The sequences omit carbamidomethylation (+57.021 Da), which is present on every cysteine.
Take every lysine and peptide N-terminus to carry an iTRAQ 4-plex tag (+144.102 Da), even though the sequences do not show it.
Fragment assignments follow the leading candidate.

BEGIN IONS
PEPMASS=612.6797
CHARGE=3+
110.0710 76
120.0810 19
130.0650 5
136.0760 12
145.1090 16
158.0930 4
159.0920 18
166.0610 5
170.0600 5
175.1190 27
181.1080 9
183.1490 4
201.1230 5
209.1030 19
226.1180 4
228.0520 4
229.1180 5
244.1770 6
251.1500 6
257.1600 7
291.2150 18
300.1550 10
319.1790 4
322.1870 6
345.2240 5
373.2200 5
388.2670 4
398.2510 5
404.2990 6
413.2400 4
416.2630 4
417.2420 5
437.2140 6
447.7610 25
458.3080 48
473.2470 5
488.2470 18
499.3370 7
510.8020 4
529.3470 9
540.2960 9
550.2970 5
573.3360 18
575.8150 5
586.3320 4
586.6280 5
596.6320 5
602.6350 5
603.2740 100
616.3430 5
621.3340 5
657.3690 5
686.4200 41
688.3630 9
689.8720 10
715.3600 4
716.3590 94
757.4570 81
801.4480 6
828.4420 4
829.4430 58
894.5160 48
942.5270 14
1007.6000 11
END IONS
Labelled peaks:
175.1190 y1
345.2240 y3
458.3080 y4
573.3360 y5
686.4200 y6
757.4570 y7
894.5160 y8
447.7610 y8(2+)
1007.6000 y9
244.1770 b1
373.2200 b2
488.2470 b3
603.2740 b4
716.3590 b5
829.4430 b6
942.5270 b7
540.2960 b8(2+)
575.8150 b9(2+)
689.8720 b11(2+)
158.0930 y1-NH3
257.1600 y2-NH3
688.3630 a5
801.4480 a6
181.1080 internal HA-CO
201.1230 internal DL-CO
209.1030 internal HA
229.1180 internal DL
251.1500 internal IH
300.1550 internal ALD
322.1870 internal IHA
413.2400 internal ALDL
437.2140 internal HALD
110.0710 imm. H
145.1090 cleaved tag
Likeliest peptide: VEDDLLIHALDLAVR 99%
Elemental formula: C79[13C]3H138N21[15N]O25; Calculated mass: 1835.0274 Da; Precursor error: -5.5 ppm; Matched intensity: 81%; Protein match: Sperm-associated antigen 17 (Spag17, Q5S003); Organism: Mus musculus; Residues the ladder does not order: A13-V14

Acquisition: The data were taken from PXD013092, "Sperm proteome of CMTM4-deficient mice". The sample material stems from Mus musculus. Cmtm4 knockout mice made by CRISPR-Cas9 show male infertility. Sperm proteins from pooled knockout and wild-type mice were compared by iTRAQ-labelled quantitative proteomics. The sample: material: sperm; itraq mix: Cmtm4 knockout and wild type. Proteolytic enzyme: trypsin. Instrument: Q Exactive.